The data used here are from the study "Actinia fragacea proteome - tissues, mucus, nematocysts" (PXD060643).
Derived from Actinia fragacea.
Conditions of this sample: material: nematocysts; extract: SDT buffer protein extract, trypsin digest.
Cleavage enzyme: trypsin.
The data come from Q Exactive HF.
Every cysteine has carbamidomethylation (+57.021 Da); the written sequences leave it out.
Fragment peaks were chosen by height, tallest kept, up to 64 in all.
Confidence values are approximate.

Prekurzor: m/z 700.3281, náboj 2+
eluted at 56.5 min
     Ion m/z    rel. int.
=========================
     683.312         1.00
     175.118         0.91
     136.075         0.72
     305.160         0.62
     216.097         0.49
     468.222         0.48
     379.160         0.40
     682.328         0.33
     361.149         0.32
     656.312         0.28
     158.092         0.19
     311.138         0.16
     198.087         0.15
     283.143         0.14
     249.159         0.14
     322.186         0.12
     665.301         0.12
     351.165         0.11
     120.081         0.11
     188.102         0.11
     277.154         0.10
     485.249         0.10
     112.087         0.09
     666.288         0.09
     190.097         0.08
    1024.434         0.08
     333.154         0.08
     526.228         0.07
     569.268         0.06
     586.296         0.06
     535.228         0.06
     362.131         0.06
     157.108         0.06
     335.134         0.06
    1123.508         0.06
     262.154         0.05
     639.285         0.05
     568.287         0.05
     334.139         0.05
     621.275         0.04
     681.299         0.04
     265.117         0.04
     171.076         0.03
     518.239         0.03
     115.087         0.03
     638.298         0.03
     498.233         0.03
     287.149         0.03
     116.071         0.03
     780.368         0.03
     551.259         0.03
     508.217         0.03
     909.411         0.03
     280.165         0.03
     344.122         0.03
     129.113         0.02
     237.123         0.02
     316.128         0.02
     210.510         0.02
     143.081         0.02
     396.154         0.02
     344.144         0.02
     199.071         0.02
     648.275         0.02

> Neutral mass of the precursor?
With 1.00728 as the proton mass, (m/z − 1.00728) × 2 = 1398.642 Da.

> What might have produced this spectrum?
YLVDEVYPDMR (prob. 0.90)

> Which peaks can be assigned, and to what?
112.09 (imm. R-NH3) | 129.11 (imm. R) | 136.08 (imm. Y) | 157.11 (y1-H2O) | 158.09 (y1-NH3) | 175.12 (y1) | 249.16 (a2) | 277.15 (b2) | 344.14 (internal-VDE) | 518.24 (y4) | 681.30 (y5) | 780.37 (y6) | 909.41 (y7) | 1024.43 (y8) | 1123.51 (y9)

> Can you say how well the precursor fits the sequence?
A theoretical m/z of 700.3318 puts the error at -5.2 ppm.

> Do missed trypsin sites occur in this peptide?
Missed sites: 0.